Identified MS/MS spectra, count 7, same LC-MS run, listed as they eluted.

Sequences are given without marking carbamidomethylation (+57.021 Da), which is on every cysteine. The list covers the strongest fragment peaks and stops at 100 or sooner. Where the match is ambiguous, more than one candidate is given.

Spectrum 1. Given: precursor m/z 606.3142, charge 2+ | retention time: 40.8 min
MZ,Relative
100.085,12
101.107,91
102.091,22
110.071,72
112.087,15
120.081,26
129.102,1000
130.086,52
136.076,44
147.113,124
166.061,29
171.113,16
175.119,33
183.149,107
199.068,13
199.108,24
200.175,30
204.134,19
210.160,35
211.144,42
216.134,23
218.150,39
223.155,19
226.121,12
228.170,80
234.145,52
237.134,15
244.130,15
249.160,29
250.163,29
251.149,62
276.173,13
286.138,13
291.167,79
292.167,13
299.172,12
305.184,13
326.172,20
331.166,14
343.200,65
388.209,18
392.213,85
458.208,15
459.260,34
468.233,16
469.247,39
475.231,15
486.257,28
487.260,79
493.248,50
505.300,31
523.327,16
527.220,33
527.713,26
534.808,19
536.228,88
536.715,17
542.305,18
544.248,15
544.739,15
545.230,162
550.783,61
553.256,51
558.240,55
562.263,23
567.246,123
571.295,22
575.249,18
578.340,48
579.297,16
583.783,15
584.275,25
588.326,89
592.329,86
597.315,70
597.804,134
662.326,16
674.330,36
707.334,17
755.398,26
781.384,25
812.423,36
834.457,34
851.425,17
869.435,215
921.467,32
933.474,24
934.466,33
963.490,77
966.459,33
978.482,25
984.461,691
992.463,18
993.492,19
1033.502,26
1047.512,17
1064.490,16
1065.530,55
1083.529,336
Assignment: KVDGGYSLTGSK (almost certain, 99%)
Modified residues: none
Matched intensity: 62%
Annotated peaks:
- 101.11: a1+
- 129.10: y1-H2O+
- 130.09: y1-NH3+
- 136.08: imm(Y)
- 147.11: y1+
- 200.18: a2+
- 210.16: b2-H2O+
- 211.14: b2-NH3+
- 216.13: y2-H2O+
- 228.17: b2+
- 234.15: y2+
- 291.17: y3+
- 326.17: b3-NH3+
- 343.20: b3+
- 392.21: y4+
- 505.30: y5+
- 592.33: y6+
- 597.32: precursor-H2O++
- 597.80: precursor-NH3++
- 707.33: b7+
- 755.40: y7+
- 812.42: y8+
- 851.43: y9-H2O+
- 869.44: y9+
- 921.47: b9+
- 966.46: y10-H2O+
- 978.48: b10+
- 984.46: y10+
- 1047.51: b11-H2O+
- 1065.53: b11+
- 1083.53: y11+

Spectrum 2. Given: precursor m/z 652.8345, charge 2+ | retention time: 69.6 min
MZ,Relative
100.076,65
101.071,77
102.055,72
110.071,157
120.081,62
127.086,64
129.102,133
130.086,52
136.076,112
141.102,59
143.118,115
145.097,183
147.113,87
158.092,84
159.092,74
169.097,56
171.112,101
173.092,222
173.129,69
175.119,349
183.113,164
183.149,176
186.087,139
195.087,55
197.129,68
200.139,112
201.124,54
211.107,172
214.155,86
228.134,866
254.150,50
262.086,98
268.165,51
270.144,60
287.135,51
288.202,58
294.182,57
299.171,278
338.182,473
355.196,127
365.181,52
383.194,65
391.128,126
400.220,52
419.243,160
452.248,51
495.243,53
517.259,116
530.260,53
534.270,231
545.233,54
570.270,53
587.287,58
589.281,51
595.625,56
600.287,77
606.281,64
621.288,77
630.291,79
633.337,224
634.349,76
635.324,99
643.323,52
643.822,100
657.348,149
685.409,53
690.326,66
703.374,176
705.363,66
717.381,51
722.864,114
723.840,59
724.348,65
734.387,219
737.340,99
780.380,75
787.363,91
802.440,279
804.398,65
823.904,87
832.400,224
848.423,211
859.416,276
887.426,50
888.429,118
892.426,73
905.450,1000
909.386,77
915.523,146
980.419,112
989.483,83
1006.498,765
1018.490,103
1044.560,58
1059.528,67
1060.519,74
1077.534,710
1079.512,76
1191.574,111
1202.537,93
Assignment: LNATGNTVDMLR (almost certain, 99%)
Modified residues: none
Matched intensity: 51%
Annotated peaks:
- 145.10: AT-CO internal
- 158.09: y1-NH3+
- 173.09: AT internal
- 173.13: TV-CO internal
- 175.12: y1+
- 183.11: TV-H2O internal
- 186.09: NA internal
- 200.14: a2+
- 201.12: TV internal
- 211.11: b2-NH3+
- 228.13: b2+
- 287.14: NAT internal
- 288.20: y2+
- 299.17: b3+
- 383.19: b4-NH3+
- 400.22: b4+
- 419.24: y3+
- 495.24: y9-NH3++
- 530.26: y10-H2O++
- 534.27: y4+
- 587.29: y11-H2O++
- 633.34: y5+
- 643.82: precursor-H2O++
- 734.39: y6+
- 848.42: y7+
- 888.43: y8-NH3+
- 905.45: y8+
- 1006.50: y9+
- 1059.53: y10-H2O+
- 1077.53: y10+
- 1191.57: y11+

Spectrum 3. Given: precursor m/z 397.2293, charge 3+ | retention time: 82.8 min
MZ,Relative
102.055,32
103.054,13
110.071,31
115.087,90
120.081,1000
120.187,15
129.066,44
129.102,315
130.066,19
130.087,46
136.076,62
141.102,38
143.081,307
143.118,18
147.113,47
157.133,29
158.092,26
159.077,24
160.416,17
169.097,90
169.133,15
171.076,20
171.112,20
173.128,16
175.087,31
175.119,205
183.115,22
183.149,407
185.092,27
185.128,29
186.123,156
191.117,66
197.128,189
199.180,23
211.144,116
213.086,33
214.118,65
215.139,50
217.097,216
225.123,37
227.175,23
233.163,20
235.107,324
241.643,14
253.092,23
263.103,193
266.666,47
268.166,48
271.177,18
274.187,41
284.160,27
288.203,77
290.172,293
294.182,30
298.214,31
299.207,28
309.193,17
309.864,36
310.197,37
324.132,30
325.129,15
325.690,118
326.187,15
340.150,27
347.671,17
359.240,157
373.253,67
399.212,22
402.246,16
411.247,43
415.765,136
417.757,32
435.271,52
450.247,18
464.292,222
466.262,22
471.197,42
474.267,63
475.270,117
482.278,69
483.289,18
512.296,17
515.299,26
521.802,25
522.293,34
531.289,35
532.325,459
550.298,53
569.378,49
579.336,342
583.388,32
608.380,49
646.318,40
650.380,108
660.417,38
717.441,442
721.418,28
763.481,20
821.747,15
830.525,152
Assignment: FDPLGKPFLR (almost certain, 99%)
Modified residues: none
Matched intensity: 42%
Annotated peaks:
- 120.08: imm(F)
- 158.09: y1-NH3+
- 175.12: y1+
- 235.11: a2+
- 263.10: b2+
- 266.67: y4++
- 268.17: PLG internal
- 271.18: y2-NH3+
- 288.20: y2+
- 299.21: LGK internal
- 309.86: y8+++
- 310.20: y8+++ iso1
- 415.77: y7++
- 435.27: y3+
- 464.29: y8++
- 515.30: y4-NH3+
- 521.80: y9++
- 532.33: y4+
- 660.42: y5+
- 717.44: y6+
- 830.53: y7+
Probable second peptide in the scan: DHAFM[Oxidation]PIAIR, charge 3, m/z 396.21; its peaks: b2+ 253.09, b3+ 324.13, y3+ 359.24, b4+ 471.20, y5+ 569.38

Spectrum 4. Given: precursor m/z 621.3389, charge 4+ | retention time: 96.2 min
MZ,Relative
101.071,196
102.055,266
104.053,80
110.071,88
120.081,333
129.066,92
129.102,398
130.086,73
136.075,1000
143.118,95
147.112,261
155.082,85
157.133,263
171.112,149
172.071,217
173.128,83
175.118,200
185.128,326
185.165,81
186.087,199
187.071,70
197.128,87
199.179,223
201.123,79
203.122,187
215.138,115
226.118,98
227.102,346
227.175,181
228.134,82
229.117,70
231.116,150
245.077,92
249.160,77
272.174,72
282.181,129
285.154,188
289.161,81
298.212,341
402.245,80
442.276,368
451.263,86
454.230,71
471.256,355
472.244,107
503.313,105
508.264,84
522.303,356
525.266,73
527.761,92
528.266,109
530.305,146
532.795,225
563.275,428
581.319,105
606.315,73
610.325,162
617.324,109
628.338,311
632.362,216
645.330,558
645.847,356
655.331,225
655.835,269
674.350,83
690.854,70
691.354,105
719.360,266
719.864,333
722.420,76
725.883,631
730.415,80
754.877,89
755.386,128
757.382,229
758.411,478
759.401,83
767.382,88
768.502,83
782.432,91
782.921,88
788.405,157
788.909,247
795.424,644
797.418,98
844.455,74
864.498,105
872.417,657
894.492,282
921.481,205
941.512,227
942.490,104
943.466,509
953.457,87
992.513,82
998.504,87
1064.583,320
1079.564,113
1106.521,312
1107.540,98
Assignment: KWIHSIVAEPEIGQVYEGTVVK (almost certain, 99%)
Modified residues: none
Matched intensity: 27%
Annotated peaks:
- 101.07: imm(Q)
- 102.06: imm(E)
- 110.07: imm(H)
- 129.10: y1-H2O+
- 130.09: y1-NH3+
- 136.08: imm(Y)
- 147.11: y1+
- 173.13: y3++
- 215.14: y4-NH3++
- 285.15: GQV internal
- 451.26: IHSI internal
- 503.31: y5+
- 525.27: PEIGQ internal
- 532.80: b9++
- 581.32: b10++
- 632.36: y6+
- 645.85: b11++
- 795.42: y7+
- 844.46: b15++
- 864.50: b7+
- 894.49: y8+
- 1064.58: b9+
- 1079.56: y10+
Probable second peptide in the scan: RPIQDFDAYLDQLNR, charge 3, m/z 621.98; its peaks: y1+ 175.12, y2+ 289.16, y3+ 402.25, y4+ 530.31, b5+ 610.33, y5+ 645.33, y6+ 758.41, b7+ 872.42, y8+ 992.51, b9+ 1106.52, y9+ 1107.54

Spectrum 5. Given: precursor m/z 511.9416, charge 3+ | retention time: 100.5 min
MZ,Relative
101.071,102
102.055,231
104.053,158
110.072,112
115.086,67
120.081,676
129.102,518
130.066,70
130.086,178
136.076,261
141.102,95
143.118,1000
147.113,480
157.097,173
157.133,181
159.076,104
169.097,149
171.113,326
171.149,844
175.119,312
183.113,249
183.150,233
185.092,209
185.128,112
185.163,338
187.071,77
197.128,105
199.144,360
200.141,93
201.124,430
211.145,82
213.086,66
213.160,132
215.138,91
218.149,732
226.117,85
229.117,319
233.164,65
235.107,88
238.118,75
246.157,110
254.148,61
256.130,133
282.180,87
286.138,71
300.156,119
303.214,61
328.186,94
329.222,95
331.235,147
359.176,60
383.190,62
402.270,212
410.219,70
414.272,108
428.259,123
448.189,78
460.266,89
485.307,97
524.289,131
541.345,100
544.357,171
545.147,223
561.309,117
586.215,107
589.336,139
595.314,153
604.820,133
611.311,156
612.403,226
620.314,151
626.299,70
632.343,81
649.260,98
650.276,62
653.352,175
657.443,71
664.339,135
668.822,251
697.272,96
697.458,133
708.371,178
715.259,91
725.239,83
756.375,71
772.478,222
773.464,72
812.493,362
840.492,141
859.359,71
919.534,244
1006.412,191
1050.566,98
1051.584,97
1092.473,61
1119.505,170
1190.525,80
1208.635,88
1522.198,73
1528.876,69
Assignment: LDPSAMFDIQIKR (almost certain, 99%)
Modified residues: none
Matched intensity: 23%
Annotated peaks:
- 101.07: imm(Q)
- 104.05: imm(M)
- 120.08: imm(F)
- 175.12: y1+
- 200.14: y3-NH3++
- 201.12: a2+
- 229.12: b2+
- 238.12: PSA-H2O internal
- 256.13: PSA internal
- 303.21: y2+
- 329.22: y5++
- 460.27: y7++
- 544.36: y4+
- 561.31: y9++
- 604.82: y10++
- 649.26: PSAMFD internal
- 653.35: y11++
- 657.44: y5+
- 772.48: y6+
- 859.36: b8-H2O+
- 919.53: y7+
- 1050.57: y8+
- 1208.64: y10+

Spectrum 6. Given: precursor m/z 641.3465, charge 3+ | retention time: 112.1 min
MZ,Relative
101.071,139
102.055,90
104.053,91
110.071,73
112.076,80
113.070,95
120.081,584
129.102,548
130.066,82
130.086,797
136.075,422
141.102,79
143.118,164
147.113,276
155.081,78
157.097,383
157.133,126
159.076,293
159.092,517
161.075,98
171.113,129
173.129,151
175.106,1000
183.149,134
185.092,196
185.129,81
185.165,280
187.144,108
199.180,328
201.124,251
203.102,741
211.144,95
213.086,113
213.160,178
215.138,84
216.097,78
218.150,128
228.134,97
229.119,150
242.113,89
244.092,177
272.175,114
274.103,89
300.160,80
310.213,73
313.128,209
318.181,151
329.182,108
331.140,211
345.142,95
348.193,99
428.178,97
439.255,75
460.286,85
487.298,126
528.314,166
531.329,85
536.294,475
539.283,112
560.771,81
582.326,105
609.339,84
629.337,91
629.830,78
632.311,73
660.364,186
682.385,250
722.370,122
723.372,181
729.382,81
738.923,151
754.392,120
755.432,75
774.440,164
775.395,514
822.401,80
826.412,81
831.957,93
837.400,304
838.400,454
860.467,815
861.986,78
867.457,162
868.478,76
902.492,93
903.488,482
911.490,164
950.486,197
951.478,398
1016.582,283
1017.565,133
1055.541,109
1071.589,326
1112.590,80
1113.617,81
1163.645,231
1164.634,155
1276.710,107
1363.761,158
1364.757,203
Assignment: TTGDAISLFLKDEAATIR (almost certain, 99%)
Modified residues: none
Matched intensity: 38%
Annotated peaks:
- 102.06: imm(E)
- 120.08: imm(F)
- 175.11: a2+
- 185.09: b2-H2O+
- 203.10: b2+
- 242.11: b3-H2O+
- 244.09: GDA internal
- 274.10: TGD internal
- 345.14: TGDA internal
- 348.19: SLF internal
- 428.18: b5-H2O+
- 460.29: y4+
- 531.33: y5+
- 582.33: y10++
- 660.36: y6+
- 682.39: y12++
- 723.37: b14-NH3++
- 738.92: y13++
- 774.44: y14++
- 775.40: y7+
- 831.96: y15++
- 860.47: y16++
- 902.49: y17-NH3++
- 903.49: y8+
- 1016.58: y9+
- 1163.65: y10+
- 1276.71: y11+
- 1363.76: y12+
- 1364.76: y12+ iso1

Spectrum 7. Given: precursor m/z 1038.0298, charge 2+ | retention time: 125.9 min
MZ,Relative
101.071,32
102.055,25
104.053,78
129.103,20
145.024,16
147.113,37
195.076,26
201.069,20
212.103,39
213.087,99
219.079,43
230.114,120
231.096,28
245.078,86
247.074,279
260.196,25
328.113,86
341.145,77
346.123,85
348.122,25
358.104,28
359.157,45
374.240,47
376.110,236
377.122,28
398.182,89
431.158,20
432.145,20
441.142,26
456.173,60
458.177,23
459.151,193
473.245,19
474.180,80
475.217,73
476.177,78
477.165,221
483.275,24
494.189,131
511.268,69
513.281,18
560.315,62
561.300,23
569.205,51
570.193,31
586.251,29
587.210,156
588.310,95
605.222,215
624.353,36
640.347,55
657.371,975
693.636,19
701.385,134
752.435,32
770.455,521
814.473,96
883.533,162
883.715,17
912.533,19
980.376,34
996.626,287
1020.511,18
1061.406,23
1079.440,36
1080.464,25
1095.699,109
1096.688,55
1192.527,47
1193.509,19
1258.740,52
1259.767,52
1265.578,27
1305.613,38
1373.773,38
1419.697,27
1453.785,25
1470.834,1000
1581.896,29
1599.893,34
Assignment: MDETQPDYVLILPWNIK (almost certain, 99%)
Modified residues: none
Matched intensity: 84%
Annotated peaks:
- 101.07: imm(Q)
- 102.06: imm(E)
- 104.05: imm(M)
- 129.10: y1-H2O+
- 147.11: y1+
- 212.10: TQ-H2O internal
- 213.09: PD internal
- 219.08: a2+
- 230.11: TQ internal
- 231.10: ET internal
- 245.08: DE internal
- 247.07: b2+
- 260.20: y2+
- 328.11: DET-H2O internal
- 341.15: QPD internal
- 346.12: DET internal
- 348.12: a3+
- 358.10: b3-H2O+
- 359.16: ETQ internal
- 374.24: y3+
- 376.11: b3+
- 398.18: PWN internal
- 459.15: b4-H2O+
- 474.18: DETQ internal
- 475.22: PDYV internal
- 477.17: b4+
- 511.27: LPWN internal
- 560.32: y4+
- 587.21: b5-H2O+
- 605.22: b5+
- 640.35: y5-NH3+
- 657.37: y5+
- 701.39: PDYVLI internal
- 770.46: y6+
- 883.53: y7+
- 980.38: b8+
- 996.63: y8+
- 1061.41: b9-H2O+
- 1079.44: b9+
- 1095.70: y9+
- 1192.53: b10+
- 1258.74: y10+
- 1305.61: b11+
- 1373.77: y11+
- 1453.79: y12-NH3+
- 1470.83: y12+
- 1581.90: y13-NH3+

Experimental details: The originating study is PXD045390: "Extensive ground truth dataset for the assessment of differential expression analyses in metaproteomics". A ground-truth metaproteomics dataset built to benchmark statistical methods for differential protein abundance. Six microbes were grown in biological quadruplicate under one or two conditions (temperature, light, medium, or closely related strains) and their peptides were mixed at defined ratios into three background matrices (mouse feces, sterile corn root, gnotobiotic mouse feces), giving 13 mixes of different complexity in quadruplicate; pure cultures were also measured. Digestion enzyme: trypsin. Instrument: Orbitrap Exploris 480 (fragmentation by HCD).